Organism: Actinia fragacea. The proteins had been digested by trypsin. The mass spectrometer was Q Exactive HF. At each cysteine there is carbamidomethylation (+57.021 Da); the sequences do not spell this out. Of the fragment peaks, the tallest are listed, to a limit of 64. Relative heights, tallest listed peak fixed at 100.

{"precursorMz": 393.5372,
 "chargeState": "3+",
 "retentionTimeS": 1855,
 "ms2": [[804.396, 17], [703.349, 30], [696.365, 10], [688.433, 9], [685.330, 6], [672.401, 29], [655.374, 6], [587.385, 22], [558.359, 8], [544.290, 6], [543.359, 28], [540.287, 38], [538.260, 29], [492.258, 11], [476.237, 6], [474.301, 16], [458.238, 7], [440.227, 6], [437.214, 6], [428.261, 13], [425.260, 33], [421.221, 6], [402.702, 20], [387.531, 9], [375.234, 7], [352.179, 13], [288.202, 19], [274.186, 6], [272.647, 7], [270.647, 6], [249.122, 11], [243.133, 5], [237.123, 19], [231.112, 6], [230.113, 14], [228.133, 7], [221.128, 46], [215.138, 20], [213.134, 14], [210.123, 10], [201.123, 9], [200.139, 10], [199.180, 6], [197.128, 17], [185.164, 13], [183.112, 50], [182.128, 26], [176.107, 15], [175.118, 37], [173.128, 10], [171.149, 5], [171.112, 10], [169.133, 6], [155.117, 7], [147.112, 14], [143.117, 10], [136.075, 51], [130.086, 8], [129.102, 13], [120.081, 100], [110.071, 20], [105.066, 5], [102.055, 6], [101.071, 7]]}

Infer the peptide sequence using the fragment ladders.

A neutral mass of 1177.590 Da follows from the precursor at m/z 393.5372 with charge 3+.

y series (read from the C-terminus; start 19.018, water plus a proton):
y1 175.118: +156.100 = R
y2 288.202: +113.084 = L/I
y3 425.260: +137.058 = H
y4 540.287: +115.027 = D
y5 703.349: +163.062 = Y
y6 804.396: +101.047 = T
Going from the last y ion to the whole peptide (MH+): 374.20 = an open gap

Reading, N- to C-terminus: [gap 374.20]TYDHLR (unresolved stretches are given as masses). I and L are not distinguished.

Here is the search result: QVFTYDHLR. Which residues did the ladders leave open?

374.20 = QVF (calculated 374.195)
Whole peptide: calculated 1177.588 Da, measured 1177.590.

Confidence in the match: 0.99
Peak labels:
ion	m/z
y1 +R	175.118
y2 +L	288.202
y3 +H	425.260
y3++	213.134
y4 +D	540.287
y4++	270.647
y5 +Y	703.349
y5++	352.179
y6 +T	804.396
y6++	402.702
y7++ +F	476.237
b2 +QV	228.133
b2-H2O	210.123
b4-H2O	458.238
a1	101.071
a2	200.139
p-H2O+++	387.531
internal FT-CO	221.128
internal FT-H2O	231.112
internal FT	249.122
imm(H)	110.071
imm(F)	120.081
imm(Y)	136.075